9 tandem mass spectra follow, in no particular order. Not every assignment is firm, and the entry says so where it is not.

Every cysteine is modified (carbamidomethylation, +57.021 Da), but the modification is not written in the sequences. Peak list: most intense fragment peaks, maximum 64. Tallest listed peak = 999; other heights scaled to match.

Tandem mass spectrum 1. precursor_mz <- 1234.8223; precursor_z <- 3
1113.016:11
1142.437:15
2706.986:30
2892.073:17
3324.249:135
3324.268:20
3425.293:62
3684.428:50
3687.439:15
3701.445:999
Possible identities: {"LYTPYTAGEPCASCPDHCEDGLCTNSCGHEDK via the M+1 peak": "tentative"}
Fragment annotation:
1113.016:11 unknown
1142.437:15 y30 3+
2706.986:30 unknown
2892.073:17 y25
3324.249:135 y29
3324.268:20 unknown
3425.293:62 y30
3684.428:50 unknown
3687.439:15 unknown
3701.445:999 precursor

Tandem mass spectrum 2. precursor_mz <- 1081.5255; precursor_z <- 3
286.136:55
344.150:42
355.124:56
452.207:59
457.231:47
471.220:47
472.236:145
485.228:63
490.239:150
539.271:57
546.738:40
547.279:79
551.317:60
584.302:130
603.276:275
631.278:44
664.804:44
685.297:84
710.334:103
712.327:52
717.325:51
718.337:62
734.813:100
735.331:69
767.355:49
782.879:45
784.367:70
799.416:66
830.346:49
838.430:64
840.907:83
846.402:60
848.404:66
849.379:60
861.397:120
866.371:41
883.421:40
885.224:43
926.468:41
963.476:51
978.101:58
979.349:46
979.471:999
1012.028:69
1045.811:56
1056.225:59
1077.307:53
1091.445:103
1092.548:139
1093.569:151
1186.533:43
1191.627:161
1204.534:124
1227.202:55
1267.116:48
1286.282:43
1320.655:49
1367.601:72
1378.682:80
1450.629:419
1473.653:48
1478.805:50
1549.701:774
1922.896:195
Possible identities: {"PSSTVMNMNEIYTVLGQGEVLPTAFEASEK": "fairly confident"}
Calculated mass: 3241.5523 Da | Taxon: Mus musculus | Residues whose order the peaks leave open: P1-V5, M8-E10, T13-V14, L15-G18, P22-A24, F25-K30
Fragment annotation:
286.136:55 GEV internal
344.150:42 unknown
355.124:56 unknown
452.207:59 unknown
457.231:47 unknown
471.220:47 unknown
472.236:145 b5
485.228:63 unknown
490.239:150 y9 2+
539.271:57 unknown
546.738:40 unknown
547.279:79 unknown
551.317:60 unknown
584.302:130 unknown
603.276:275 b6
631.278:44 unknown
664.804:44 unknown
685.297:84 unknown
710.334:103 y6
712.327:52 unknown
717.325:51 b7
718.337:62 unknown
734.813:100 unknown
735.331:69 unknown
767.355:49 unknown
782.879:45 unknown
784.367:70 unknown
799.416:66 unknown
830.346:49 b8-H2O
838.430:64 y16 2+
840.907:83 unknown
846.402:60 unknown
848.404:66 unknown
849.379:60 unknown
861.397:120 unknown
866.371:41 unknown
883.421:40 unknown
885.224:43 unknown
926.468:41 unknown
963.476:51 unknown
978.101:58 unknown
979.349:46 unknown
979.471:999 y9
1012.028:69 unknown
1045.811:56 unknown
1056.225:59 unknown
1077.307:53 unknown
1091.445:103 b10
1092.548:139 y10
1093.569:151 unknown
1186.533:43 b11-H2O
1191.627:161 y11
1204.534:124 b11
1227.202:55 unknown
1267.116:48 unknown
1286.282:43 unknown
1320.655:49 y12
1367.601:72 b12
1378.682:80 unknown
1450.629:419 b13-H2O
1473.653:48 unknown
1478.805:50 unknown
1549.701:774 b14-H2O
1922.896:195 b18

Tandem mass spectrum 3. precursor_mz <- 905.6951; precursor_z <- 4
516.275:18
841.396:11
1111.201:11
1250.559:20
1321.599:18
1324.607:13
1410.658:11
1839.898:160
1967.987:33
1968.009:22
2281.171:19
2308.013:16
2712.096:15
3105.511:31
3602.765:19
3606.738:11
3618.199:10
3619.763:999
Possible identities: {"ERPCLQGYYTAAELKPVFDRPPQDSNAPGASGK": "tentative"}
Fragment annotation:
516.275:18 y6
841.396:11 b7
1111.201:11 unknown
1250.559:20 b10-H2O
1321.599:18 b11-H2O
1324.607:13 unknown
1410.658:11 b12
1839.898:160 y18
1967.987:33 y19
1968.009:22 unknown
2281.171:19 y22
2308.013:16 unknown
2712.096:15 unknown
3105.511:31 unknown
3602.765:19 unknown
3606.738:11 unknown
3618.199:10 unknown
3619.763:999 precursor

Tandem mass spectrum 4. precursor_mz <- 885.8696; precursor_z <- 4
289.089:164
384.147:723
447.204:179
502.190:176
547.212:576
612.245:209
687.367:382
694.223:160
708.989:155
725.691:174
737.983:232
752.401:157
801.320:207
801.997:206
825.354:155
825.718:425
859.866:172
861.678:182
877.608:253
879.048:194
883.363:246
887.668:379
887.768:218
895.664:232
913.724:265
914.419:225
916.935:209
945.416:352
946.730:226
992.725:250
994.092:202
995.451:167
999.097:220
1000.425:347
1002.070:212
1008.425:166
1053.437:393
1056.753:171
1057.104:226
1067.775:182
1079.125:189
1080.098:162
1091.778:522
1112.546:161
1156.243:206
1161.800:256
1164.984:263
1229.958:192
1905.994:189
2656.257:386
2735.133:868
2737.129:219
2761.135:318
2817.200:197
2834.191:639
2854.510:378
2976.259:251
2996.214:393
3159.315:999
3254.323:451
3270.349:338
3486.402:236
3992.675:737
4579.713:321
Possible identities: {"(+26.02)-DGANYCVTCFDSHCANICQECHKPIGADSK": "doubtful"}
Fragment annotation:
289.089:164 unknown
384.147:723 b4
447.204:179 unknown
502.190:176 unknown
547.212:576 b5
612.245:209 unknown
687.367:382 y7
694.223:160 unknown
708.989:155 y18 3+
725.691:174 unknown
737.983:232 y19 3+
752.401:157 unknown
801.320:207 unknown
801.997:206 unknown
825.354:155 y21 3+
825.718:425 unknown
859.866:172 unknown
861.678:182 unknown
877.608:253 unknown
879.048:194 unknown
883.363:246 unknown
887.668:379 unknown
887.768:218 unknown
895.664:232 unknown
913.724:265 unknown
914.419:225 y16 2+
916.935:209 unknown
945.416:352 y24 3+
946.730:226 unknown
992.725:250 unknown
994.092:202 unknown
995.451:167 unknown
999.097:220 unknown
1000.425:347 unknown
1002.070:212 unknown
1008.425:166 unknown
1053.437:393 unknown
1056.753:171 unknown
1057.104:226 unknown
1067.775:182 unknown
1079.125:189 unknown
1080.098:162 unknown
1091.778:522 unknown
1112.546:161 y10
1156.243:206 unknown
1161.800:256 unknown
1164.984:263 unknown
1229.958:192 unknown
1905.994:189 unknown
2656.257:386 unknown
2735.133:868 y23
2737.129:219 unknown
2761.135:318 unknown
2817.200:197 y24-NH3
2834.191:639 y24
2854.510:378 unknown
2976.259:251 y25-H2O
2996.214:393 unknown
3159.315:999 unknown
3254.323:451 y27-NH3
3270.349:338 unknown
3486.402:236 unknown
3992.675:737 unknown
4579.713:321 unknown

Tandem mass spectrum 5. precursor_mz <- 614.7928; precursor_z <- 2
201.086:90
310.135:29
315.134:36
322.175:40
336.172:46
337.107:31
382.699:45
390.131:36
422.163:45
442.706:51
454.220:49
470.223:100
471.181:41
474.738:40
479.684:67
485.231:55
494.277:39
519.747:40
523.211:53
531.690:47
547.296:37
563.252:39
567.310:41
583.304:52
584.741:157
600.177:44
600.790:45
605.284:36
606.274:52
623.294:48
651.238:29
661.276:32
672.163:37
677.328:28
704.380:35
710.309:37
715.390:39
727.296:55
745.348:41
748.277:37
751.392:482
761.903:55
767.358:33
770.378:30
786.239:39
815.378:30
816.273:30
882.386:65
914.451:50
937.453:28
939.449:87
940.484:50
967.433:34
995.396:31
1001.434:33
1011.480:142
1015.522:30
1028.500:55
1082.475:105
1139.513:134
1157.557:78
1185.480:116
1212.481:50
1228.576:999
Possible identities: {"AENYPAVSIDK and a sodium ion in place of a proton (+21.982 Da), position not fixed by the fragments": "fairly confident"}
Taxon: Mus musculus
Fragment annotation:
201.086:90 b2
310.135:29 unknown
315.134:36 b3
322.175:40 unknown
336.172:46 unknown
337.107:31 unknown
382.699:45 unknown
390.131:36 unknown
422.163:45 unknown
442.706:51 unknown
454.220:49 unknown
470.223:100 unknown
471.181:41 unknown
474.738:40 unknown
479.684:67 unknown
485.231:55 unknown
494.277:39 unknown
519.747:40 unknown
523.211:53 unknown
531.690:47 unknown
547.296:37 unknown
563.252:39 unknown
567.310:41 unknown
583.304:52 y5
584.741:157 unknown
600.177:44 unknown
600.790:45 unknown
605.284:36 PAVSID(+21.98) internal
606.274:52 precursor-NH3 2+
623.294:48 unknown
651.238:29 unknown
661.276:32 unknown
672.163:37 unknown
677.328:28 unknown
704.380:35 unknown
710.309:37 unknown
715.390:39 unknown
727.296:55 unknown
745.348:41 b7
748.277:37 unknown
751.392:482 y7
761.903:55 unknown
767.358:33 unknown
770.378:30 unknown
786.239:39 unknown
815.378:30 unknown
816.273:30 unknown
882.386:65 unknown
914.451:50 y8
937.453:28 unknown
939.449:87 unknown
940.484:50 unknown
967.433:34 unknown
995.396:31 unknown
1001.434:33 unknown
1011.480:142 y9-NH3
1015.522:30 unknown
1028.500:55 y9
1082.475:105 b10
1139.513:134 unknown
1157.557:78 y10
1185.480:116 unknown
1212.481:50 unknown
1228.576:999 precursor

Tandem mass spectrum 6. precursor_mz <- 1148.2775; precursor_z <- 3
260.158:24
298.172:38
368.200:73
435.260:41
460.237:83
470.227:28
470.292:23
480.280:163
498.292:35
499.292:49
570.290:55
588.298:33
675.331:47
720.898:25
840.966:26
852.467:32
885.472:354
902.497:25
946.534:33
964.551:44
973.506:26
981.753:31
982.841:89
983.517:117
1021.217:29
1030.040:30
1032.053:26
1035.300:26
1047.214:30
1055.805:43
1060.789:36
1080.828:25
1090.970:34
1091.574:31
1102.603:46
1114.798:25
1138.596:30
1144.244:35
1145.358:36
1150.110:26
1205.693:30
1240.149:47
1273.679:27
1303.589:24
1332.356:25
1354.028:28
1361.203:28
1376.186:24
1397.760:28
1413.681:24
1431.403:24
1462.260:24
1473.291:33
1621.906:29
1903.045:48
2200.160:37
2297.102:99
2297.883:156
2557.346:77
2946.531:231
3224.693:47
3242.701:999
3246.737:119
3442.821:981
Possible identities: {"SLPSLPQQLIQPLTTYVSGGVQEVPLSQPESK, carrying a sodium ion in place of a proton (+21.982 Da) at an undetermined site": "tentative"}
Fragment annotation:
260.158:24 unknown
298.172:38 b3
368.200:73 unknown
435.260:41 unknown
460.237:83 y4
470.227:28 unknown
470.292:23 unknown
480.280:163 b5-H2O
498.292:35 b5
499.292:49 unknown
570.290:55 y5-H2O
588.298:33 y5
675.331:47 y6
720.898:25 unknown
840.966:26 unknown
852.467:32 unknown
885.472:354 y8
902.497:25 unknown
946.534:33 b9-H2O
964.551:44 b9
973.506:26 unknown
981.753:31 unknown
982.841:89 unknown
983.517:117 unknown
1021.217:29 unknown
1030.040:30 unknown
1032.053:26 unknown
1035.300:26 unknown
1047.214:30 unknown
1055.805:43 unknown
1060.789:36 unknown
1080.828:25 unknown
1090.970:34 unknown
1091.574:31 unknown
1102.603:46 unknown
1114.798:25 unknown
1138.596:30 unknown
1144.244:35 unknown
1145.358:36 unknown
1150.110:26 unknown
1205.693:30 b11
1240.149:47 y23 2+
1273.679:27 unknown
1303.589:24 unknown
1332.356:25 unknown
1354.028:28 unknown
1361.203:28 unknown
1376.186:24 unknown
1397.760:28 unknown
1413.681:24 unknown
1431.403:24 unknown
1462.260:24 unknown
1473.291:33 y27 2+
1621.906:29 unknown
1903.045:48 unknown
2200.160:37 unknown
2297.102:99 unknown
2297.883:156 unknown
2557.346:77 unknown
2946.531:231 unknown
3224.693:47 y30-H2O
3242.701:999 y30
3246.737:119 unknown
3442.821:981 precursor

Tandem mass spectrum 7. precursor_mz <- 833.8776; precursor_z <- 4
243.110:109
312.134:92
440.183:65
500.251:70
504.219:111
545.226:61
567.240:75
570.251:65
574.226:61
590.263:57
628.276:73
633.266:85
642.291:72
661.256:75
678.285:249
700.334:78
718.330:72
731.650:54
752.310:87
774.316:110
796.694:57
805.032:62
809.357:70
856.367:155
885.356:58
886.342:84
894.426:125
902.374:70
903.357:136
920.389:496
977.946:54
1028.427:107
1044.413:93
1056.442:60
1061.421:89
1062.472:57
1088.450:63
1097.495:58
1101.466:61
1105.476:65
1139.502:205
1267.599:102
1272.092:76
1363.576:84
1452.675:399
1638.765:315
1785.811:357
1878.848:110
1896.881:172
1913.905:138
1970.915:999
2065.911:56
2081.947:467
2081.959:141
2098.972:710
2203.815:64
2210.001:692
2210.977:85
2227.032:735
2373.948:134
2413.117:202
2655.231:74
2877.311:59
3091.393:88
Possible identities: {"NQSQGYNQWQQGQFWGQKPWSQHYHQG": "confident"}
Calculated mass: 3331.4721 Da | Taxon: Mus musculus | Residues whose order the peaks leave open: N1-Q2, S3-Y6, N7-Q8, G16-Q17, P19-W20, S21-H23, Y24-G27
Fragment annotation:
243.110:109 b2
312.134:92 b3-H2O
440.183:65 b4-H2O
500.251:70 unknown
504.219:111 y4
545.226:61 unknown
567.240:75 unknown
570.251:65 y9 2+
574.226:61 unknown
590.263:57 unknown
628.276:73 unknown
633.266:85 unknown
642.291:72 unknown
661.256:75 b6-NH3
678.285:249 b6
700.334:78 y17 3+
718.330:72 y12-NH3 2+
731.650:54 unknown
752.310:87 y6-NH3
774.316:110 b7-H2O
796.694:57 unknown
805.032:62 y19 3+
809.357:70 unknown
856.367:155 y7
885.356:58 unknown
886.342:84 unknown
894.426:125 unknown
902.374:70 b8-H2O
903.357:136 b8-NH3
920.389:496 b8
977.946:54 unknown
1028.427:107 unknown
1044.413:93 unknown
1056.442:60 unknown
1061.421:89 unknown
1062.472:57 unknown
1088.450:63 b9-H2O
1097.495:58 b18 2+
1101.466:61 unknown
1105.476:65 unknown
1139.502:205 y9
1267.599:102 y10
1272.092:76 unknown
1363.576:84 unknown
1452.675:399 y12
1638.765:315 y13
1785.811:357 y14
1878.848:110 unknown
1896.881:172 y15-NH3
1913.905:138 y15
1970.915:999 y16
2065.911:56 b17
2081.947:467 y17-NH3
2081.959:141 unknown
2098.972:710 y17
2203.815:64 unknown
2210.001:692 y18-NH3
2210.977:85 unknown
2227.032:735 y18
2373.948:134 unknown
2413.117:202 y19
2655.231:74 y21
2877.311:59 unknown
3091.393:88 unknown

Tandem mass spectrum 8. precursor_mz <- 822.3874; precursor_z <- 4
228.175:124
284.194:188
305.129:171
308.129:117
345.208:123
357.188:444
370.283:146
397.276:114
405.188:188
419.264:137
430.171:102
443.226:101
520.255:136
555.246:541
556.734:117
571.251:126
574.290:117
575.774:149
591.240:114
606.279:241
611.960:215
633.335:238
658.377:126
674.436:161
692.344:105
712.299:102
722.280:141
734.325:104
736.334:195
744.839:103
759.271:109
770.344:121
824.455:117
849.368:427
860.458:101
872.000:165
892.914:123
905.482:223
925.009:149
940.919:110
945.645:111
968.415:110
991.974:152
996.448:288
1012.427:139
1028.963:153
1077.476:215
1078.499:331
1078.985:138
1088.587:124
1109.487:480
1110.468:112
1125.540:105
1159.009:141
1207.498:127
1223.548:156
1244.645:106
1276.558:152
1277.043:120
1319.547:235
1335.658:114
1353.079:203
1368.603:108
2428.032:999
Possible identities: {"LLGIWYINCYGCETHALLPYDQYMHR": "fairly confident"}
Calculated mass: 3285.5198 Da | Taxon: Mus musculus | Residues whose order the peaks leave open: L1-G3, W5-I7, N8-C9, Y10-H15, D21-Q22, M24-R26
Fragment annotation:
228.175:124 unknown
284.194:188 b3
305.129:171 unknown
308.129:117 unknown
345.208:123 unknown
357.188:444 unknown
370.283:146 unknown
397.276:114 b4
405.188:188 unknown
419.264:137 unknown
430.171:102 unknown
443.226:101 y3
520.255:136 GIWY internal
555.246:541 y8 2+
556.734:117 unknown
571.251:126 unknown
574.290:117 unknown
575.774:149 unknown
591.240:114 unknown
606.279:241 y4
611.960:215 unknown
633.335:238 unknown
658.377:126 unknown
674.436:161 unknown
692.344:105 unknown
712.299:102 unknown
722.280:141 unknown
734.325:104 unknown
736.334:195 unknown
744.839:103 unknown
759.271:109 unknown
770.344:121 unknown
824.455:117 unknown
849.368:427 y6
860.458:101 unknown
872.000:165 unknown
892.914:123 unknown
905.482:223 unknown
925.009:149 unknown
940.919:110 b15 2+
945.645:111 unknown
968.415:110 unknown
991.974:152 unknown
996.448:288 unknown
1012.427:139 y7
1028.963:153 unknown
1077.476:215 y17 2+
1078.499:331 unknown
1078.985:138 unknown
1088.587:124 unknown
1109.487:480 y8
1110.468:112 unknown
1125.540:105 unknown
1159.009:141 unknown
1207.498:127 unknown
1223.548:156 unknown
1244.645:106 unknown
1276.558:152 unknown
1277.043:120 unknown
1319.547:235 unknown
1335.658:114 y10
1353.079:203 unknown
1368.603:108 unknown
2428.032:999 y19

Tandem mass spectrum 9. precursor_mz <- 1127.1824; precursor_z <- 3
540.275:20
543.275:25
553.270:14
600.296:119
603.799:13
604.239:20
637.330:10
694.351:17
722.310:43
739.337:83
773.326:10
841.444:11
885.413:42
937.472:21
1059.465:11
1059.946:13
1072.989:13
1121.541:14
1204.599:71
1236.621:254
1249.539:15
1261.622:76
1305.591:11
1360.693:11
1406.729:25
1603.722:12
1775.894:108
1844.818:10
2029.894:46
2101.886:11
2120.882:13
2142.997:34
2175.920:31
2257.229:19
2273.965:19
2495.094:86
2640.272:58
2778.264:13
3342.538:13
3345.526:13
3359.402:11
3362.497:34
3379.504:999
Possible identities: {"DEAKCPALPNACTCTQDSVGPP(+15.99)GPP(+15.99)GPAGGP(+15.99)GAK": "doubtful", "DEAKCPALPNACTCTQDSVGPP(+15.99)GP(+15.99)P(+15.99)GPAGGPGAK": "doubtful"}
These differ only in where the modification sits.
Fragment annotation, taking the likeliest candidate:
540.275:20 unknown
543.275:25 unknown
553.270:14 unknown
600.296:119 unknown
603.799:13 unknown
604.239:20 b5
637.330:10 unknown
694.351:17 unknown
722.310:43 unknown
739.337:83 unknown
773.326:10 unknown
841.444:11 unknown
885.413:42 b8
937.472:21 y11
1059.465:11 unknown
1059.946:13 b19 2+
1072.989:13 unknown
1121.541:14 unknown
1204.599:71 y14
1236.621:254 unknown
1249.539:15 unknown
1261.622:76 y15
1305.591:11 unknown
1360.693:11 y16
1406.729:25 unknown
1603.722:12 unknown
1775.894:108 unknown
1844.818:10 unknown
2029.894:46 unknown
2101.886:11 b19-NH3
2120.882:13 unknown
2142.997:34 unknown
2175.920:31 b20
2257.229:19 unknown
2273.965:19 unknown
2495.094:86 y26
2640.272:58 unknown
2778.264:13 unknown
3342.538:13 unknown
3345.526:13 unknown
3359.402:11 unknown
3362.497:34 unknown
3379.504:999 precursor

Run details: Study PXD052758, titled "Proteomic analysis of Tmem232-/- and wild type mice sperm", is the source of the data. Source organism: Mus musculus. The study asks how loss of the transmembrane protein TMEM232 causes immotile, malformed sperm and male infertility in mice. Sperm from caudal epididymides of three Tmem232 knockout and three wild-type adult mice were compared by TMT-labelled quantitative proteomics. enzyme=trypsin. These spectra were measured on timsTOF Pro. Where isotope peaks gave a fragment's charge, it was converted to its singly charged m/z.